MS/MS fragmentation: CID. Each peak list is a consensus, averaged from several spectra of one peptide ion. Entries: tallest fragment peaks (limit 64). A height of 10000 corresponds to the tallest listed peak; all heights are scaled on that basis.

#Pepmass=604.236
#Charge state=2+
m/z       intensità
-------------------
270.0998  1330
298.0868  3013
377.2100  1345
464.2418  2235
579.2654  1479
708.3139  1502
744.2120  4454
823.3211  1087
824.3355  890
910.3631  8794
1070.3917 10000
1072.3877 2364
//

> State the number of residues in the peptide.
Peptide length = 10 residues.

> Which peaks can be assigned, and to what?
270.0998  a2
298.0868  b2
377.2100  y3
464.2418  y4
579.2654  y5
708.3139  y6
744.2120  b6
823.3211  y7
824.3355  y7+i
910.3631  y8
1070.3917  y9

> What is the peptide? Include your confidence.
HC[Carbamidomethyl]SDEDSTTR
ID confidence: near certain